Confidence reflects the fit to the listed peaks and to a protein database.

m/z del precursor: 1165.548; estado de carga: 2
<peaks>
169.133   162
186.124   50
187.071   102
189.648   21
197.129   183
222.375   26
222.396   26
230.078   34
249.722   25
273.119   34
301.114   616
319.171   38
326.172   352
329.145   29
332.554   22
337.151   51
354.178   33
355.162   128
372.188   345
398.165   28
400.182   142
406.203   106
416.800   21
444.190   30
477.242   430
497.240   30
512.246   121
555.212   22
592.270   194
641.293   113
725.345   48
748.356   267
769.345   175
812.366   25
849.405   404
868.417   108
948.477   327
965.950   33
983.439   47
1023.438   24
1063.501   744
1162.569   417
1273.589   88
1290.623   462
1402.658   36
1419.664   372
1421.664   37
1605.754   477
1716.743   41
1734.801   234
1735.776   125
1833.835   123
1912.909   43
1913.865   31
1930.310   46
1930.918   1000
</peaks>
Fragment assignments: 1930.92 y18 | 1063.50 y11 | 301.11 b3 | 1605.75 y15 | 1290.62 y13 | 477.24 y5 | 1162.57 y12 | 849.41 y9 | 1419.66 y14 | 326.17 int PVE | 372.19 a4 | 948.48 y10 | 748.36 y8 | 1734.80 y16 | 592.27 y6 | 197.13 int VP | 169.13 int VP-CO | 400.18 b4 | 1833.84 y17 | 512.25 int PVEW | 641.29 int PVEWE | 406.20 y4 | 187.07 b2 | 1273.59 y13-NH3 | 725.35 b7 | 1912.91 y18-H2O | 319.17 y3 | 1402.66 y14-NH3 | 273.12 a3 | 230.08 int DN | 965.95 y18^2 | 1913.87 y18-NH3 | 444.19 int WEQ | 497.24 b5 | 329.15 int DNV | 1023.44 b9-NH3
Proposed sequence: ADNVPVEWEQVDVTGVDASSGR - confident
Monoisotopic mass: 2329.0822 Da | Share of listed intensity explained: 89% | Backbone bonds with an ion: 17 of 21 | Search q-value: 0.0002

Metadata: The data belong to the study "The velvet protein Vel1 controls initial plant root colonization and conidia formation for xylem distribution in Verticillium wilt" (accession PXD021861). Sample species: Verticillium dahliae JR2. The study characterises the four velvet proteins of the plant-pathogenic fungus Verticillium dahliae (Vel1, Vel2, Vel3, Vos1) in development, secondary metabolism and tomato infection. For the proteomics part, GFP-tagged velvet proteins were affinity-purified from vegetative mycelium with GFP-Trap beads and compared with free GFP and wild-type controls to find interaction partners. Conditions of this sample: strain: JR2; material: mycelium; medium: potato dextrose medium; time: 72 h growth; extract: GFP-Trap affinity pull-down. The protease here was trypsin. Analysis was carried out on Q Exactive HF. Note that fragments of known charge are reported as if singly charged.